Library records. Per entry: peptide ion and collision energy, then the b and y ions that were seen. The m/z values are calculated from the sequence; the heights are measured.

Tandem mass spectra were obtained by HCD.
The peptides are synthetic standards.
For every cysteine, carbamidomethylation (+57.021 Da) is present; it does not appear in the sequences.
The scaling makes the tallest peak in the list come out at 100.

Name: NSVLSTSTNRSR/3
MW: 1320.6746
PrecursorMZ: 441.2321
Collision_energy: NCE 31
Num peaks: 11
175.119 5 y1
202.082 9 b2
262.151 2 y2
301.151 10 b3
360.691 5 y6²⁺
411.215 12 y7²⁺
454.731 56 y8²⁺
511.273 100 y9²⁺
560.807 39 y10²⁺
602.314 5 b6
604.323 17 y11²⁺

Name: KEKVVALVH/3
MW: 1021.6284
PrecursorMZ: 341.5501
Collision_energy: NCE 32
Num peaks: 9
156.077 100 y1
255.145 35 y2
258.145 6 b2
368.229 9 y3
386.240 4 b3
439.266 20 y4
485.308 4 b4
538.335 6 y5
637.403 1 y6

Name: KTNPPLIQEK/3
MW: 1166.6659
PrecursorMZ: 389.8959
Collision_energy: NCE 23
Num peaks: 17
147.113 14 y1
221.126 2 b4²⁺
259.153 10 y4²⁺
269.653 15 b5²⁺
276.155 11 y2
326.195 3 b6²⁺
344.193 44 b3
364.221 6 y6²⁺
404.214 21 y3
412.747 27 y7²⁺
441.246 72 b4
517.298 100 y4
538.298 16 b5
630.382 50 y5
651.382 32 b6
727.435 33 y6
764.466 2 b7

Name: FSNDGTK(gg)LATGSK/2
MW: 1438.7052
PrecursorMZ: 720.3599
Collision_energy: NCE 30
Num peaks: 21
147.113 16 y1
234.145 23 y2
235.108 39 b2
291.166 54 y3
349.151 7 b3
392.214 69 y4
463.251 82 y5
464.178 29 b4
488.775 11 y9²⁺
546.288 25 y10²⁺
576.335 72 y6
603.310 52 y11²⁺
646.826 61 y12²⁺
818.473 45 y7
864.385 10 b7
919.521 21 y8
976.542 100 y9
1048.506 11 b9
1091.569 65 y10
1205.612 33 y11
1292.644 16 y12

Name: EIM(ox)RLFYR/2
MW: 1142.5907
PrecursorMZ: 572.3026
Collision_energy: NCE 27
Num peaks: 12
175.119 89 y1
243.134 9 b2
338.182 21 y2
377.722 8 y5²⁺
403.715 4 b6²⁺
485.251 34 y3
507.781 100 y7²⁺
546.270 11 b4
598.335 32 y4
659.354 8 b5
806.423 12 b6
969.486 33 b7

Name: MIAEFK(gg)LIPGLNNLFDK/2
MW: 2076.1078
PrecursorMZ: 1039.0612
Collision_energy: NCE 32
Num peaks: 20
147.113 2 y1
245.132 7 b2
262.140 3 y2
316.169 6 b3
409.208 3 y3
445.212 8 b4
522.292 2 y4
592.280 5 b5
636.335 3 y5
750.378 6 y6
834.418 6 b6
863.462 2 y7
920.484 5 y8
947.502 9 b7
1017.536 100 y9
1060.586 8 b8
1130.620 21 y10
1243.704 14 y11
1485.842 5 y12
1632.911 3 y13

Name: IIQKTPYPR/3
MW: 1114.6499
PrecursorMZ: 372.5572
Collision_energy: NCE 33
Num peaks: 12
175.119 67 y1
227.175 4 b2
266.648 12 y4²⁺
272.172 46 y2
317.171 2 y5²⁺
381.219 2 y6²⁺
435.235 14 y3
501.790 2 y8²⁺
532.288 100 y4
633.336 40 y5
761.430 23 y6
889.489 4 y7

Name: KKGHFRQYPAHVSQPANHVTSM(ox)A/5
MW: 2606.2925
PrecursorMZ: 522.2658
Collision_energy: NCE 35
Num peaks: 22
129.102 100 b2²⁺
237.090 5 y2
257.197 5 b2
381.545 2 b9³⁺
405.224 2 b10³⁺
450.911 43 b11³⁺
483.934 17 b12³⁺
512.944 29 b13³⁺
523.288 49 b8²⁺
555.630 42 b14³⁺
571.815 18 b9²⁺
587.981 4 b15³⁺
607.333 65 b10²⁺
611.660 14 b16³⁺
649.675 24 b17³⁺
675.863 52 b11²⁺
695.361 19 b18³⁺
725.397 10 b12²⁺
728.384 4 b19³⁺
768.913 10 b13²⁺
832.942 17 b14²⁺
974.008 9 b17²⁺

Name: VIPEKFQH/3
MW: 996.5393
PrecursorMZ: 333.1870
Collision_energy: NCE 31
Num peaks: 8
156.077 100 y1
213.160 15 b2
280.153 3 y4²⁺
284.135 13 y2
393.201 55 y6²⁺
431.204 23 y3
559.299 32 y4
688.341 35 y5

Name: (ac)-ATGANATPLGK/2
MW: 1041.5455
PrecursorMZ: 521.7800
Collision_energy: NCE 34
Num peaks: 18
147.113 24 y1
204.134 35 y2
215.103 8 b2
272.124 32 b3
317.218 8 y3
343.161 9 b4
350.703 2 y7²⁺
386.222 1 y8²⁺
414.271 100 y4
457.204 2 b5
515.319 27 y5
528.241 8 b6
586.356 19 y6
700.399 38 y7
771.436 16 y8
828.457 18 y9
839.426 2 b9
929.505 3 y10